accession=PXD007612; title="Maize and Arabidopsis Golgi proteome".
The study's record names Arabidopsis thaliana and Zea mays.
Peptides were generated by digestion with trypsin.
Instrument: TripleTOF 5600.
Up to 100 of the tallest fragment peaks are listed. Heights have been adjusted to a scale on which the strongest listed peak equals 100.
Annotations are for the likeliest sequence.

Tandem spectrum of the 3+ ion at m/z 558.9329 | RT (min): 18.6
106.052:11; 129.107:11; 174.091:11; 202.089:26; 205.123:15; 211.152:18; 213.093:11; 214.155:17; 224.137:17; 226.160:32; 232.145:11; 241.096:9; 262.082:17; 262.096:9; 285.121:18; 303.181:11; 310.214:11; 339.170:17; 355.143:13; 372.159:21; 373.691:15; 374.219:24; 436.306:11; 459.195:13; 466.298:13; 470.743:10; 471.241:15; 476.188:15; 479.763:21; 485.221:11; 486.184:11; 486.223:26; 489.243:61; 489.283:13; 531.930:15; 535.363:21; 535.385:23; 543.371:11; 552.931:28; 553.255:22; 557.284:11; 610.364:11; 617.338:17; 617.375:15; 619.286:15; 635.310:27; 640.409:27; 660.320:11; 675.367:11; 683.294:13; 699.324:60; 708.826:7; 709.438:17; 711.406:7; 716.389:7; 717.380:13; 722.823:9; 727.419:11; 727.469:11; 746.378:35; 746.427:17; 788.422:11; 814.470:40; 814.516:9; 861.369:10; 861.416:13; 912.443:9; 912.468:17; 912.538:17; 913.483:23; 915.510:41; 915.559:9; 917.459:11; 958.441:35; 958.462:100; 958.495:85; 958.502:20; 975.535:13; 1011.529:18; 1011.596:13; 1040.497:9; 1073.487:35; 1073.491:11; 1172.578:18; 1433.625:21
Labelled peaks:
- 958.462: y9
- 489.243: y5
- 699.324: b6-H2O
- 746.378: y7
- 1073.487: y10
- 552.931: p-H2O(3+)
- 374.219: y4
- 553.255: p-NH3(3+)
- 1433.625: y13
- 1172.578: y11
- 214.155: a2
- 224.137: b2-H2O
- 339.170: b3-NH3
- 617.338: y6
- 471.241: y5-H2O
- 476.188: internal NM(ox)VD
- 373.691: y7(2+)
- 459.195: internal M(ox)VDP
- 861.416: y8
- 232.145: y2
- 303.181: y3
- 485.221: b4-H2O
- 486.184: b4-NH3
- 660.320: y12(2+)
- 470.743: y9-H2O(2+)
- 708.826: y13-NH3(2+)
ID: QLNM(ox)VDPDEKDAAGR (near certain)
Modifications: oxidation on M4; Molecular formula: C67H111N21O27S; Monoisotopic mass: 1673.7679 Da; Error: +5.4 ppm; Intensity explained: 38%; Bonds covered: 12 of 14; Order not shown by the fragments: Q1-L2, G14-R15